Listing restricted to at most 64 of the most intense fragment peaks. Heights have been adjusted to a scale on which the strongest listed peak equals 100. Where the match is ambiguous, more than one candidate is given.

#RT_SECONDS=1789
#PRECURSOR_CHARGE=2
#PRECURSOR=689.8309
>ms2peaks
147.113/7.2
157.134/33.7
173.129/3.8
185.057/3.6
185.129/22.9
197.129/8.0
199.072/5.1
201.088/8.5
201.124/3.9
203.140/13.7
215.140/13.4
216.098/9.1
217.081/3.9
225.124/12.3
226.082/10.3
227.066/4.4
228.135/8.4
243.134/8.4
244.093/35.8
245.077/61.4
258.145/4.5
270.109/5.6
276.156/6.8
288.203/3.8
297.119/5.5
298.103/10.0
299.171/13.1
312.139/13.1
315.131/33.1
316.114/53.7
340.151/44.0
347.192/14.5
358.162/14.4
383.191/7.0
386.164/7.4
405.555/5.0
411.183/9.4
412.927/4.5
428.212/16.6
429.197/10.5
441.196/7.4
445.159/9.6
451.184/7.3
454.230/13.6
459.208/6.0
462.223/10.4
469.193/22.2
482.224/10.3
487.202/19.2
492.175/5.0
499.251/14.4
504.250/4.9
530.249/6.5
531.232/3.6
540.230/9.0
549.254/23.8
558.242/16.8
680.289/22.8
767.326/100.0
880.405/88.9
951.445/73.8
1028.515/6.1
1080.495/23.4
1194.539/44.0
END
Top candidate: ALNEALSMSDAEK
P(correct): 0.99
PTMs: none
Elemental formula: C56H95N15O23S
Error: +1.9 ppm
Intensity explained: 65%
From protein: Probable alpha,alpha-trehalose-phosphate synthase [UDP-forming] 7 (TPS7, Q9LMI0)
Protein positions: 499-511
Taxon: Arabidopsis thaliana
Termini: one end was not made by the enzyme
Assigned peaks: 147.113 = y1 +K, 276.156 = y2 +E, 347.192 = y3 +A, 462.223 = y4 +D, 549.254 = y5 +S, 680.289 = y6 +M, 767.326 = y7 +S, 880.405 = y8 +L, 951.445 = y9 +A, 1080.495 = y10 +E, 1194.539 = y11 +N, 185.129 = b2 +AL, 299.171 = b3 +N, 428.212 = b4 +E, 499.251 = b5 +A, 258.145 = y2-H2O, 531.232 = y5-H2O, 411.183 = b4-NH3, 482.224 = b5-NH3, 157.134 = a2, 173.129 = int. LS-CO, 201.088 = int. EA, 201.124 = int. LS, 216.098 = int. NE-CO, 226.082 = int. NE-H2O, 228.135 = int. LN, 244.093 = int. NE, 297.119 = int. NEA-H2O, 298.103 = int. DAE-H2O, 315.131 = int. NEA, 316.114 = int. DAE

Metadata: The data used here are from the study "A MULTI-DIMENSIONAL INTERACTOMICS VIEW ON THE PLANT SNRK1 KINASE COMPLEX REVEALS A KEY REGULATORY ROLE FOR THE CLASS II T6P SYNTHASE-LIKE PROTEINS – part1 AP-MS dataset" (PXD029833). The biological material was derived from Arabidopsis thaliana. Digest: trypsin.